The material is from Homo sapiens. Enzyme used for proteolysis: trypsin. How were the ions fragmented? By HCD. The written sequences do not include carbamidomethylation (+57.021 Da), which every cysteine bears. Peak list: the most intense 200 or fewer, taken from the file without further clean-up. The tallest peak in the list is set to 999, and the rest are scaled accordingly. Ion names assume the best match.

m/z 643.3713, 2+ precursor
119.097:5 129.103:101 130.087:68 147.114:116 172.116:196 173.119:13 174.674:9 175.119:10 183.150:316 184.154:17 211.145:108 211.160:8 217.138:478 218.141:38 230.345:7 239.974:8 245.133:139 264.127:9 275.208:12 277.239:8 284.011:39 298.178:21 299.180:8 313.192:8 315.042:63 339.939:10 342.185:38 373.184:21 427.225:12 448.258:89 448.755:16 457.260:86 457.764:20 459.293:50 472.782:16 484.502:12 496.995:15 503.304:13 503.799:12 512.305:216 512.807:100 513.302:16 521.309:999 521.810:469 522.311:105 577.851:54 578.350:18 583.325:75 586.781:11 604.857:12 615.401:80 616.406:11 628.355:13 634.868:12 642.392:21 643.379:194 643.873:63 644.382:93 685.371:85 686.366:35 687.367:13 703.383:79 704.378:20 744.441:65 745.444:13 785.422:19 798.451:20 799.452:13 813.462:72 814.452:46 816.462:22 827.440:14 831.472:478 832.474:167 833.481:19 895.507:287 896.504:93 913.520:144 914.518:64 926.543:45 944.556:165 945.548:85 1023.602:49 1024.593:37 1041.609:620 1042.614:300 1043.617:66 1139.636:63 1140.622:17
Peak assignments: y1 +K at 147.11; y2 +K at 275.21; y4 +PS at 459.29; y5 +R at 615.40; y6 +E at 744.44; y7 +S at 831.47; y8 +L at 944.56; y8++ at 472.78; y9 +P at 1041.61; y9++ at 521.31; y10++ +L at 577.85; b2 +ML at 245.13; b3 +P at 342.19; b7 at 827.44; b10 +PSK at 1139.64; y1-H2O at 129.10; y1-NH3 at 130.09; y7-H2O at 813.46; y7-NH3 at 814.45; y8-H2O at 926.54; y9-H2O at 1023.60; y9-NH3 at 1024.59; y9-H2O++ at 512.31; a2 at 217.14; a7 at 799.45; int LP-CO at 183.15; int LP at 211.15; int PLS at 298.18; int SER at 373.18; int PLSER at 583.33; int LP-CO M+1 at 184.15; a2 M+1 at 218.14; int PLS M+1 at 299.18; y9-H2O++ M+1 at 512.81; y9++ M+1 at 521.81; y9++ M+2 at 522.31; y10++ M+1 at 578.35; y5 M+1 at 616.41; y6 M+1 at 745.44; y7 M+1 at 832.47; y7 M+2 at 833.48; y9 M+1 at 1042.61; y9 M+2 at 1043.62
ID: MLPLSERPSKK (0.99)
Mods: none | Formula: C56H100N16O16S | Calculated mass: 1284.7224 Da | Share of listed intensity explained: 74% | Bonds covered: 9 of 10 | Measured neutral mass: 1284.728 Da | Order taken from the database: P8-S9